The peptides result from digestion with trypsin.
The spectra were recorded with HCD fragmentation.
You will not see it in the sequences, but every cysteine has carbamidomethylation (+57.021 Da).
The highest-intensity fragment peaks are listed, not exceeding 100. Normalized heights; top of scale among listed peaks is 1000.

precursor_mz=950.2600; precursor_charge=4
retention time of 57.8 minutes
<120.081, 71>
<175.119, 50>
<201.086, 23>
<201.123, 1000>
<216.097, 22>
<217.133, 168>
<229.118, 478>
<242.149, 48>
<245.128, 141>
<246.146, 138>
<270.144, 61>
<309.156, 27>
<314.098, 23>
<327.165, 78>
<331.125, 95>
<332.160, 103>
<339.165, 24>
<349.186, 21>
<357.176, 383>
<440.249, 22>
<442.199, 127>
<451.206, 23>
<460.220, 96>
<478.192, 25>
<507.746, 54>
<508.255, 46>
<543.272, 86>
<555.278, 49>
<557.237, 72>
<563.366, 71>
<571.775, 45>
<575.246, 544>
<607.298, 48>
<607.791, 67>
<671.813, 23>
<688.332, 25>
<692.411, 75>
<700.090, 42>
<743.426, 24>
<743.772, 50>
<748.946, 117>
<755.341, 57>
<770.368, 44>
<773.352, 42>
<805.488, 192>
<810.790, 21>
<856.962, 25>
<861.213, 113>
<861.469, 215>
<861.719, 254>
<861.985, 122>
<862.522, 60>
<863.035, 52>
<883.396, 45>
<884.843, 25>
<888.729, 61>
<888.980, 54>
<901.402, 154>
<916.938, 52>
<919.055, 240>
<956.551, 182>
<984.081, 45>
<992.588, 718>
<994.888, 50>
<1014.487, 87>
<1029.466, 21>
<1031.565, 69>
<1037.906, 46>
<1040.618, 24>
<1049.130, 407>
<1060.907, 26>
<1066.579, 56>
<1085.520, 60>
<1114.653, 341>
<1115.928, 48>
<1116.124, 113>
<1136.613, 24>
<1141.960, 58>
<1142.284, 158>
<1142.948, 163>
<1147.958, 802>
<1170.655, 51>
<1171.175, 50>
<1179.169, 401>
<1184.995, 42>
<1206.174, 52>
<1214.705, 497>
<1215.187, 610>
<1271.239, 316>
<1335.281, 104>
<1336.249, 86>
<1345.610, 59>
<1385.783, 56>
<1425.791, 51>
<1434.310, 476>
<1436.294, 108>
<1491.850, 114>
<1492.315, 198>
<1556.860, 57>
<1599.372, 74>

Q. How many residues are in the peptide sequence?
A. Residue count: 32.

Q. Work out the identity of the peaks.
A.
201.123  a(2)
1147.958  y(29)+++
992.588  y(16)++
575.246  internal-PFSQD
1214.705  y(20)++
229.118  b(2)
1434.310  y(24)++
1049.130  y(17)++
1179.169  y(19)++
357.176  b(3)
1114.653  y(18)++
1271.239  y(21)++
919.055  y(15)++
805.488  y(13)++
956.551  y(24)+++
217.133  internal-PF-CO
1142.284  b(29)+++
245.128  internal-PF
748.946  y(12)++
1491.850  y(25)++
1335.281  y(22)++
332.160  internal-PFS
460.220  internal-QPFS
331.125  internal-SQD
327.165  internal-PTQ
692.411  y(11)++
1599.372  y(27)++
563.366  y(9)++
120.081  imm. F
1066.579  y(27)+++
1385.783  y(23)++
1206.174  y(20)-NH3++
1170.655  y(19)-NH3++
1425.791  y(24)-NH3++
994.888  y(25)+++
175.119  y(1)
242.149  internal-IQ
984.081  y(16)-NH3++
309.156  internal-PTQ-H2O
688.332  b(6)
478.192  internal-FSQD
339.165  b(3)-H2O
743.426  y(18)+++
1040.618  y(17)-NH3++
201.086  internal-AE
440.249  internal-PTQL
216.097  internal-SQ

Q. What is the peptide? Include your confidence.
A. DIQPFSQDPTQLAEMIFNLLLEEKRILIQAQR, 0.99

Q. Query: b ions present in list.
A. b2, b3, b6 and b29.

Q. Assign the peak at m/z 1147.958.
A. m/z 1147.958 represents y(29)+++, namely the last 29 residues (PFSQDPTQLAEMIFNLLLEEKRILIQAQR), charge 3+.

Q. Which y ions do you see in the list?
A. y1, y9, y11, y12, y13, y15, y16, y17, y18, y19, y20, y21, y22, y23, y24, y25, y27 and y29.